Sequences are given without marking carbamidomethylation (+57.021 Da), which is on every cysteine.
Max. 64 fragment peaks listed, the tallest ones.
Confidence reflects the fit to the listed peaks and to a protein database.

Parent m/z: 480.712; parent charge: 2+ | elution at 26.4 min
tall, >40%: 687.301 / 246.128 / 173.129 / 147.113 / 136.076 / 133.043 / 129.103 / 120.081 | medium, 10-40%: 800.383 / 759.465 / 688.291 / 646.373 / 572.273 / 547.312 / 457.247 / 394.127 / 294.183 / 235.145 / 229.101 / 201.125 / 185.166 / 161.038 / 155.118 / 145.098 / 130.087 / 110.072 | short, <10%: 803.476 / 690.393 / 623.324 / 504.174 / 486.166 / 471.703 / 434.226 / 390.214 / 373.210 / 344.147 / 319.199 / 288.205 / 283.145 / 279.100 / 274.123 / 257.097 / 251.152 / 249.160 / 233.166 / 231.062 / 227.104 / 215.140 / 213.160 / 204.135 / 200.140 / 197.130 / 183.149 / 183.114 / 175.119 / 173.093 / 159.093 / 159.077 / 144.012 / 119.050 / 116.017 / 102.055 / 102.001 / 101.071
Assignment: CLDDYFK
Estimated probability: 99%
Modifications: only the fixed ones; Precursor neutral mass: 959.409 Da
Peaks accounted for: 136.076 immonium Y; 246.128 a2; 687.301 y5; 120.081 immonium F; 129.103 y1-18; 147.113 y1; 133.043 a1; 130.087 y1-17; 294.183 y2; 800.383 y6; 457.247 y3; 394.127 internal DDY; 572.273 y4; 344.147 internal LDD; 274.123 b2; 486.166 b4-18; 504.174 b4; 231.062 internal DD; 471.703 p-18(2+); 279.100 internal DY
Probably mixed in: TVLVIDTAK, 2+, precursor 480.29. Ions: 201.125 b2; 319.199 y3; 434.226 y4; 547.312 y5; 759.465 y7

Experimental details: Conditions of this sample: organism: Plasmodium falciparum; strain: NF54; extract: streptavidin pull-down of biotinylated proteins; method: nanoLC-MS/MS Orbitrap Exploris 480 DDA positive mode. Digestion of the proteins employed trypsin. MS2 fragmentation method: HCD.